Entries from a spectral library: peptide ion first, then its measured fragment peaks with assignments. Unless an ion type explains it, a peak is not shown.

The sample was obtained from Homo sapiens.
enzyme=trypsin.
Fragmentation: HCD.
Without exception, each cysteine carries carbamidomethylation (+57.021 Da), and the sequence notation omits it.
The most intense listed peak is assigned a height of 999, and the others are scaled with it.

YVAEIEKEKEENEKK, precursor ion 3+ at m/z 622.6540
136.076 = 999 imm. Y
235.144 = 633 a2
129.103 = 303 y1-H2O
201.087 = 159 AE internal
240.134 = 134 EK-H2O internal
802.411 = 127 y13(2+)
263.139 = 126 b2
275.208 = 78 y2
173.092 = 68 AE-CO internal
147.113 = 68 y1
130.086 = 59 y1-NH3
1033.514 = 56 y8
904.474 = 54 y7
776.380 = 44 y6
1161.620 = 44 y9
702.377 = 43 y11(2+)
243.134 = 41 EI internal
215.140 = 34 EI-CO internal
518.292 = 32 y4
793.904 = 31 y13-NH3(2+)
171.112 = 30 VA internal
314.171 = 28 AEI internal
1016.480 = 28 y8-NH3
647.337 = 26 y5
581.308 = 24 y9(2+)
102.056 = 23 imm. E
258.145 = 23 EK internal
1015.507 = 22 y8-H2O
767.394 = 22 y12(2+) iso1
300.155 = 21 VAE internal
443.214 = 19 AEIE internal
766.893 = 18 y12(2+)
143.118 = 18 VA-CO internal
334.177 = 17 b3
257.198 = 17 y2-H2O
793.400 = 15 y13-H2O(2+)
636.826 = 11 y10-H2O(2+)
645.830 = 10 y10(2+)
Estimated confidence: 99%

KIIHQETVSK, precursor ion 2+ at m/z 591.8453
129.102 = 999 y1-H2O
147.112 = 370 y1
234.145 = 368 y2
941.498 = 268 y8
828.417 = 264 y7
110.071 = 214 imm. H
130.086 = 210 y1-NH3
216.134 = 94 y2-H2O
691.361 = 76 y6
414.710 = 75 y7(2+)
471.257 = 73 y8(2+)
101.108 = 68 a1
850.472 = 60 b7
563.298 = 56 y5
355.271 = 55 b3
1054.591 = 48 y9
425.742 = 48 b7(2+)
492.330 = 46 b4
434.255 = 38 y4
Estimated confidence: 99%

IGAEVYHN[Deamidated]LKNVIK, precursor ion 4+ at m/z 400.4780
136.075 = 999 imm. Y
143.118 = 571 a2
129.102 = 480 y1-H2O
147.112 = 423 y1
110.071 = 255 imm. H
130.086 = 239 y1-NH3
483.788 = 226 y8(2+)
260.196 = 205 y2
102.055 = 198 imm. E
829.517 = 186 y7
565.321 = 180 y9(2+)
171.112 = 146 b2
614.856 = 139 y10(2+)
679.380 = 129 y11(2+)
258.108 = 113 GAE internal
670.872 = 106 y11-H2O(2+) iso1
357.746 = 79 y6(2+)
714.482 = 78 y6
670.369 = 74 y11-H2O(2+)
473.301 = 38 y4
415.259 = 32 y7(2+)
471.258 = 32 N[Deamidated]LKN internal
416.157 = 31 YHN[Deamidated] internal
Estimated confidence: 99%